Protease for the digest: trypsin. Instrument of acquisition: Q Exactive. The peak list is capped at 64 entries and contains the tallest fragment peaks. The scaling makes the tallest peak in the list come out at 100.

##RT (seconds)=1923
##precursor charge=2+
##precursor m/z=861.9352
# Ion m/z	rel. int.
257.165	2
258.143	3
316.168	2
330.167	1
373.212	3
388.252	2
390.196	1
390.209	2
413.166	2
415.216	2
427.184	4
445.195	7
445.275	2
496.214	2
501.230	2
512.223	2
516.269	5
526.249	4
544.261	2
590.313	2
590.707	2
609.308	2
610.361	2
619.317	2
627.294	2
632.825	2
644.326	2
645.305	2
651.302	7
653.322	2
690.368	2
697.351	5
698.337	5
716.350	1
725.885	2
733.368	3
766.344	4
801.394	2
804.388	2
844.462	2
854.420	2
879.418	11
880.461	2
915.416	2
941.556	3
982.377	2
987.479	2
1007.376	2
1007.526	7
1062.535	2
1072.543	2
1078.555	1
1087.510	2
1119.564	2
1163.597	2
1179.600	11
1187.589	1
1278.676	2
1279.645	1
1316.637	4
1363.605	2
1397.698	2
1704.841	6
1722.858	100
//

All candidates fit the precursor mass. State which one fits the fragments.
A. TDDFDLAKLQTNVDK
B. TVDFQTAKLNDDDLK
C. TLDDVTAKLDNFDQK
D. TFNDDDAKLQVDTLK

Option C.

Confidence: firm
Ions assigned:
258.14 → y2-17
330.17 → b3
390.20 → y3
427.18 → b4-18
445.20 → b4
516.27 → a5
526.25 → b5-18
544.26 → b5
590.31 → y10^2
627.29 → b6-18
645.31 → b6
651.30 → y5
697.35 → y12^2
698.34 → b7-18
716.35 → b7
766.34 → y6
879.42 → y7
1007.53 → y8
1072.54 → b10
1078.56 → y9
1179.60 → y10
1278.68 → y11
1316.64 → b12-17
1722.86 → parent